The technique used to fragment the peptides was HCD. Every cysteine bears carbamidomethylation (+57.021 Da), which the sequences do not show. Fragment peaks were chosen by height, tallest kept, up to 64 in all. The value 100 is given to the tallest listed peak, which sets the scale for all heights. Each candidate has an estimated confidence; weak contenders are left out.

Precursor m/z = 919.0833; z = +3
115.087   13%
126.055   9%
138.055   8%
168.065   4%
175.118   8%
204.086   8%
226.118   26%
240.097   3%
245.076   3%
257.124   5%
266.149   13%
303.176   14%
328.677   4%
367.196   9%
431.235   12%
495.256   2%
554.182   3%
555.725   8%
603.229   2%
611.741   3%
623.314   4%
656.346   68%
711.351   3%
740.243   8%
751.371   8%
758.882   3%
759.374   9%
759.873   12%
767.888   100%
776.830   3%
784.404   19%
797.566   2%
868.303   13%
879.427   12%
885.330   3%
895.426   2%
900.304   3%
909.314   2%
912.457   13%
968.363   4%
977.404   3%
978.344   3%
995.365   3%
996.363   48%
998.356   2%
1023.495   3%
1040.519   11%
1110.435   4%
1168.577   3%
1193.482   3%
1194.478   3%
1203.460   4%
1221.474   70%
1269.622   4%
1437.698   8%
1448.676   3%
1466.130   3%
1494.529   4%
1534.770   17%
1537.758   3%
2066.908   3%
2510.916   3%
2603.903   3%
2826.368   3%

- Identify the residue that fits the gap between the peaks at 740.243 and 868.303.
  The separation is 128.060, consistent with glutamine (Q) at residue mass 128.059.

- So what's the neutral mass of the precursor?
  Taking the proton mass 1.00728 off the m/z and then multiplying by 3 gives 2754.228 Da.

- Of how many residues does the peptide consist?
  24 amino acid residues.

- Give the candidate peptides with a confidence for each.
  DEN[+0.9840]GHGEQQPQPPATQQQQPQQQR
Probability correct: 99%

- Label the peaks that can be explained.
  767.888 → y(13)++
1221.474 → b(11)
656.346 → y(5)
996.363 → b(9)
226.118 → internal QP
784.404 → y(6)
1534.770 → y(13)
303.176 → y(2)
912.457 → y(7)
266.149 → internal PPA
868.303 → b(8)
759.873 → y(13)-NH3++ iso1
431.235 → y(3)
1040.519 → y(8)
367.196 → internal PPAT
759.374 → y(13)-NH3++
740.243 → b(7)
175.118 → y(1)
257.124 → internal QQ
623.314 → internal PPATQQ
1269.622 → y(10)
1203.460 → b(11)-H2O
968.363 → a(9)
328.677 → y(5)++
1168.577 → y(9)
1023.495 → y(8)-NH3
245.076 → b(2)
1194.478 → a(11) iso1
978.344 → b(9)-H2O
758.882 → y(13)-H2O++
554.182 → b(5)
1193.482 → a(11)
895.426 → y(7)-NH3
495.256 → internal PPATQ

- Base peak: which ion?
  Peak at m/z 767.888, assigned y(13)++: the last 13 residues (PPATQQQQPQQQR), charge 2+.

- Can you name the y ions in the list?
  y1, y2, y3, y5, y6, y7, y8, y9, y10 and y13.